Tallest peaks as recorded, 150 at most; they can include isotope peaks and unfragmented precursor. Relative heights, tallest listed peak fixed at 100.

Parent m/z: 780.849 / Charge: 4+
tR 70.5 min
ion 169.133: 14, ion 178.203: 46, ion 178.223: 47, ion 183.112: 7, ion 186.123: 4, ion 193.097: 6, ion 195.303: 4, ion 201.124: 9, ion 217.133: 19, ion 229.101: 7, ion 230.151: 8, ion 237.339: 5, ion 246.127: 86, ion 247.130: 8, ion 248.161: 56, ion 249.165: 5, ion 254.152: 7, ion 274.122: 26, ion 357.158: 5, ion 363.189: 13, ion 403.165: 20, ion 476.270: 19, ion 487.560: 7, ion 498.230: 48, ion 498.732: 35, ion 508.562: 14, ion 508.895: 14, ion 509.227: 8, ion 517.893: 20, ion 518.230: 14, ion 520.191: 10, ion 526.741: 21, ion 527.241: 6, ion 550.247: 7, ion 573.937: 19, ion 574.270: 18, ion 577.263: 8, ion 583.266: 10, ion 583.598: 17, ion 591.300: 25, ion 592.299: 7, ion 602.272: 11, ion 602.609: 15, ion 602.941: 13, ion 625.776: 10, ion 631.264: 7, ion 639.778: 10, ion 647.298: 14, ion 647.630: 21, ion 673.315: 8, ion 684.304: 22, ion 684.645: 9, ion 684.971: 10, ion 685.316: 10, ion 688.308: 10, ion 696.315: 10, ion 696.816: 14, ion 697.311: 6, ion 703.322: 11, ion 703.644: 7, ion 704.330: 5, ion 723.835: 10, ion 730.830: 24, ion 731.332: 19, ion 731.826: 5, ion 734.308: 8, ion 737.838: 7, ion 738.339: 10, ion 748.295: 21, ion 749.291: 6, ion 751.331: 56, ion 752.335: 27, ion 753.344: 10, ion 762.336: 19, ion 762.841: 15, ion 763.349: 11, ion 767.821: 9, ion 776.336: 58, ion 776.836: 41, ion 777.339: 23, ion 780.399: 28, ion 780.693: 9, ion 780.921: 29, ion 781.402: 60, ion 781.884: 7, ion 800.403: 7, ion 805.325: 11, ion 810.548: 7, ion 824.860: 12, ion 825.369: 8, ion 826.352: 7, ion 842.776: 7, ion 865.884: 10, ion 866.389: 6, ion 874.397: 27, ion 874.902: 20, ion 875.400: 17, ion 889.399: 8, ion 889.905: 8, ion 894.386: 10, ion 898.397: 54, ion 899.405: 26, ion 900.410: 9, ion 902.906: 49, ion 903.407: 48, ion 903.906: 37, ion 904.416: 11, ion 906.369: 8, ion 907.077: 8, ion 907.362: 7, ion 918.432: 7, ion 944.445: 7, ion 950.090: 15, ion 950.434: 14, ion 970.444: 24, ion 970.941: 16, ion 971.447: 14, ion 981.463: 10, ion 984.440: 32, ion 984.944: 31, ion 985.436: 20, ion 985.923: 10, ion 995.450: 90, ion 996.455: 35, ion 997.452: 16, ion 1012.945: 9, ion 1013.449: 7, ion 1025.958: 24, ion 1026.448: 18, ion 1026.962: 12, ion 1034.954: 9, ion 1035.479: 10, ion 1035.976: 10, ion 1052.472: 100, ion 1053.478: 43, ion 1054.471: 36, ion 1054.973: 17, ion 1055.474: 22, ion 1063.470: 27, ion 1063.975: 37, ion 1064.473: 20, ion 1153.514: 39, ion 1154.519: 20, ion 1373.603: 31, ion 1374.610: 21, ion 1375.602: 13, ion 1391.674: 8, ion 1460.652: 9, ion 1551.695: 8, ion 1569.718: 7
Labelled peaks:
230.151	y2-H2O
246.127	a2
247.130	a2 13C
248.161	y2
249.165	y2 13C
254.152	int. PVG
274.122	b2
357.158	int. C(+57.02)PV
363.189	y3
403.165	b3
476.270	y4
498.230	y8^2+
498.732	y8^2+ 13C
517.893	b12^3+
518.230	b12^3+ 13C
526.741	y9^2+
527.241	y9^2+ 13C
550.247	b13^3+
577.263	y10^2+
583.266	b14^3+
583.598	b14^3+ 13C
591.300	y5
592.299	y5 13C
602.272	b15^3+
602.609	b15^3+ 13C
602.941	b15^3+ 13C2
696.315	b11^2+
696.816	b11^2+ 13C
697.311	b11^2+ 13C2
734.308	y6-NH3
748.295	int. PFC(+57.02)DLD
749.291	int. PFC(+57.02)DLD 13C
751.331	y6
752.335	y6 13C
753.344	y6 13C2
767.821	b12-NH3^2+
776.336	b12^2+
776.836	b12^2+ 13C
777.339	b12^2+ 13C2
824.860	b13^2+
825.369	b13^2+ 13C
865.884	b14-NH3^2+
866.389	b14-NH3^2+ 13C
874.397	b14^2+
874.902	b14^2+ 13C
875.400	b14^2+ 13C2
894.386	b15-NH3^2+
898.397	y7
899.405	y7 13C
900.410	y7 13C2
902.906	b15^2+
903.407	b15^2+ 13C
903.906	b15^2+ 13C2
904.416	b15^2+ 13C3
981.463	b8
984.440	b16^2+
984.944	b16^2+ 13C
995.450	y8
996.455	y8 13C
997.452	y8 13C2
1025.958	b17-H2O^2+
1034.954	b17^2+
1052.472	y9
1053.478	y9 13C
1063.470	b18^2+
1063.975	b18^2+ 13C
1064.473	b18^2+ 13C2
1153.514	y10
1154.519	y10 13C
1373.603	y12
1374.610	y12 13C
1375.602	y12 13C2
1551.695	y14-H2O
1569.718	y14
Top hit: C(+57.02)LEVEGHRLC(+57.02)HC(+57.02)PVGYTGPFC(+57.02)DLDTK (99%)
Modifications: carbamidomethylation on C1, carbamidomethylation on C10, carbamidomethylation on C12 and carbamidomethylation on C21
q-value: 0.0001

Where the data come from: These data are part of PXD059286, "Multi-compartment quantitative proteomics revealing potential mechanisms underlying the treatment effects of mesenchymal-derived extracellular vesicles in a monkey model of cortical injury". This one is from Macaca mulatta. The sample: material: depleted plasma; health: cortical injury of primary motor cortex; time: 14 days after injury (before second infusion). The peptides come from proteins digested with trypsin. Setup: Orbitrap Fusion Lumos, HCD.